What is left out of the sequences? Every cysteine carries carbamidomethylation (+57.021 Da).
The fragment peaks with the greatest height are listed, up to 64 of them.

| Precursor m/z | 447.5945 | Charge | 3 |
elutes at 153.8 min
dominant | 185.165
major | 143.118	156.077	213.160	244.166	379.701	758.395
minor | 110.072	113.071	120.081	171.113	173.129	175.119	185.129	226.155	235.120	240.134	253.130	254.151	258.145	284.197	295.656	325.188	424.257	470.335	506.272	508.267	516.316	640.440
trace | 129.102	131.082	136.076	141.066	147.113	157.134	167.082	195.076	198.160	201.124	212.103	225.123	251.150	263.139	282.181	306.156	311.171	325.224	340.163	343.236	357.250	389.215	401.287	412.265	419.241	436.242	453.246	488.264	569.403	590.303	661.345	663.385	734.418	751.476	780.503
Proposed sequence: LVIGSLPAHLSPH (prob. 0.99)
Mass error: +0.3 ppm
Matched intensity: 48%
Bond coverage: 10 of 12
Taxon: Homo sapiens
Stretches of unproven order: L1-V2, G4-S5
What each peak is:
y1+: 156.077
y2+: 253.130
y3+: 340.163
y4+: 453.246
y5+: 590.303
y5++: 295.656
y6+: 661.345
y7+: 758.395
y7++: 379.701
y8++: 436.242
y10++: 508.267
b2+: 213.160
b8+: 751.476
y2-H2O+: 235.120
a2+: 185.165
internal IGS-H2O: 240.134
internal IGS: 258.145
internal LPA: 282.181
internal PAH: 306.156
internal LPAH: 419.241
internal PAHLS: 506.272
immonium H: 110.072

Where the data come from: The biological source of the sample is Homo sapiens. The sample: material: formalin-fixed paraffin-embedded tumor tissue; clinical group: diffuse large B-cell lymphoma; mixed: patient tumor and super-SILAC cell line standard; extract: tryptic peptides, strong anion exchange fractionation. Fragmentation used: HCD.